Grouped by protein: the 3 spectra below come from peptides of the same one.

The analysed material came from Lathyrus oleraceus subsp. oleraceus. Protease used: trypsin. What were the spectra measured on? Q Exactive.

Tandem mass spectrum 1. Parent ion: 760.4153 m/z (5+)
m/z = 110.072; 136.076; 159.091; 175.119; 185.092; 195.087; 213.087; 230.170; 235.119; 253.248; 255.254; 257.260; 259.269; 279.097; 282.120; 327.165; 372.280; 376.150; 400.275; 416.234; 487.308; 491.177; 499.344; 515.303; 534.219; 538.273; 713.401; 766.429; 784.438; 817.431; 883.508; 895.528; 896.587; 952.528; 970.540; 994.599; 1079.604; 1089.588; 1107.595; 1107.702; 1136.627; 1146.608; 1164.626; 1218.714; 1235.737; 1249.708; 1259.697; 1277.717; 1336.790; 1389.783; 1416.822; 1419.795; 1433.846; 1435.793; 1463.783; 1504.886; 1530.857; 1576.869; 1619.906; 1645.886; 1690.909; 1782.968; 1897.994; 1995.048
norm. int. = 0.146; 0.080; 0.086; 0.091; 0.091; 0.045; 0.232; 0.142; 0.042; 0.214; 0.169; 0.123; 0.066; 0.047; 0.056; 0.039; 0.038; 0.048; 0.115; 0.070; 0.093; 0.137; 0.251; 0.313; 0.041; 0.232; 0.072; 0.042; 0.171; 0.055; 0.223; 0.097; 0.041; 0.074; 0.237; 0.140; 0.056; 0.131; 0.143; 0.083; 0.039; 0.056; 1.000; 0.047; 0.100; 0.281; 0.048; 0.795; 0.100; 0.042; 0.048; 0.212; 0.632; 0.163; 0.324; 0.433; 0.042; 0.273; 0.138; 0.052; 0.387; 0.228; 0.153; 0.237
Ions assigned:
y1 +R 175.12
y4 +PHE 538.27
y5 +K[TMT6plex] 895.53
y6 +V 994.60
y8 +QL 1235.74
y9 +T 1336.79
y10 +P 1433.85
y11 +A 1504.89
y12 +D 1619.91
y13 +Y 1782.97
y14 +D 1897.99
y15 +P 1995.05
b2 +[TMT6plex]-EG 416.23
b3 +V 515.30
b5 +PT 713.40
b6 +A 784.44
b7 +V 883.51
b8 +S 970.54
b9 +H 1107.60
b10 +G 1164.63
b12 +LW 1463.78
b13 +L 1576.87
b14 +N 1690.91
y8-NH3 1218.71
y10-NH3 1416.82
b6-H2O 766.43
b8-H2O 952.53
b9-H2O 1089.59
b10-H2O 1146.61
b11-H2O 1259.70
a3 487.31
a9 1079.60
a10 1136.63
a12 1435.79
int PD-CO 185.09
int HG 195.09
int PD 213.09
int PH 235.12
int DY 279.10
int SHG 282.12
int PTQ 327.17
int PDY 376.15
int PDYD 491.18
imm H 110.07
imm Y 136.08
imm W 159.09
whole tag 230.17
Likeliest peptide: [TMT6plex]-EGVPTAVSHGLWLNIPDYDAPTQLVK[TMT6plex]PHER 99%

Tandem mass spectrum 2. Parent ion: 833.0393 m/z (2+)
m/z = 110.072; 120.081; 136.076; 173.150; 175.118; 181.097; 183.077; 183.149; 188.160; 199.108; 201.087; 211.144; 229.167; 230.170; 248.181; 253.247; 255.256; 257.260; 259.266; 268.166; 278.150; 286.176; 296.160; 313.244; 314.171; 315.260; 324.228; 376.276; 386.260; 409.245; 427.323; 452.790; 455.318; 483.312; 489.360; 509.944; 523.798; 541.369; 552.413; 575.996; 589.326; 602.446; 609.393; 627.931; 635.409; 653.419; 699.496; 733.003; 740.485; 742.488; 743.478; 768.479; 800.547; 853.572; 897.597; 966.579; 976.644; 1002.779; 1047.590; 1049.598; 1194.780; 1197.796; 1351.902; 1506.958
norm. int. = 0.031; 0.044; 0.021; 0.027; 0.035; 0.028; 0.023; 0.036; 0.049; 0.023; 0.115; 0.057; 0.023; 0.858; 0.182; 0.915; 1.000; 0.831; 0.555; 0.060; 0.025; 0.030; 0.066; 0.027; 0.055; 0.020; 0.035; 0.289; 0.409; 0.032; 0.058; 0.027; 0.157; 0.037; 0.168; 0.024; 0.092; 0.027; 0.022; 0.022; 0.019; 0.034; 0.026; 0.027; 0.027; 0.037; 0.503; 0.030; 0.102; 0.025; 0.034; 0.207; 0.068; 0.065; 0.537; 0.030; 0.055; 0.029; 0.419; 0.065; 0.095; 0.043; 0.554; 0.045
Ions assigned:
y1 +K[TMT6plex] 376.28
y2 +L 489.36
y3 +L 602.45
y4 +P 699.50
y5 +T 800.55
y6 +P 897.60
y7²⁺ +K[TMT6plex] 627.93
y8 +P 1351.90
y9²⁺ +L 733.00
b2 +[Acetyl]-AS 201.09
b3 +L 314.17
b5 +PK[TMT6plex] 768.48
b7 +PT 966.58
b2-H2O 183.08
b3-H2O 296.16
a3 286.18
a5 740.49
int PLL 324.23
int PTPL 409.25
int PK[TMT6plex]PT 653.42
whole tag 230.17
Likeliest peptide: [Acetyl]-ASLPK[TMT6plex]PTPLLK[TMT6plex] 99%

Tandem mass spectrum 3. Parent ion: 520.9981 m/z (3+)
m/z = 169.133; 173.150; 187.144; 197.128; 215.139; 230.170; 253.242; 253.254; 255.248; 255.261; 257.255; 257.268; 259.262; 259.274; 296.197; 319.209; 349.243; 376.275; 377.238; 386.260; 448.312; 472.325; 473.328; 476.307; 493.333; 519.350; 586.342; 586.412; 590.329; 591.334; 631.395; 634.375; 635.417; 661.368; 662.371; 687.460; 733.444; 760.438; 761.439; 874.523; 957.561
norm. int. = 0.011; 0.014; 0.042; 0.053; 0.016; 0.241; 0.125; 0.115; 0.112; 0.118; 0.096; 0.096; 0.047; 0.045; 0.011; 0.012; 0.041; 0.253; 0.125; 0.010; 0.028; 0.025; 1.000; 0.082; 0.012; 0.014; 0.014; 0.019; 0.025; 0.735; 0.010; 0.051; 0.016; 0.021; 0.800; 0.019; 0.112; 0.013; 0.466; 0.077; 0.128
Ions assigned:
y1 +K[TMT6plex] 376.28
y2 +P 473.33
y3 +I 586.41
y4 +T 687.46
b1 +[TMT6plex]-F 377.24
b2 +V 476.31
b3 +D 591.33
b4 +A 662.37
b5 +V 761.44
b6 +L 874.52
b7-H2O 957.56
a1 349.24
a2 448.31
a4 634.38
a5 733.44
int LT-CO 187.14
int LT-H2O 197.13
int LT 215.14
whole tag 230.17
Likeliest peptide: [TMT6plex]-FVDAVLTIPK[TMT6plex] 99%

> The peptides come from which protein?
Probable UDP-arabinopyranose mutase 1 (UPTG, O04300, Pisum sativum).

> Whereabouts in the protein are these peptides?
ASLPKPTPLLK (2-12), EGVPTAVSHGLWLNIPDYDAPTQLVKPHER (159-188), FVDAVLTIPK (192-201).

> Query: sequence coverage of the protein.
They cover 14% of the protein, 51 of its 364 residues.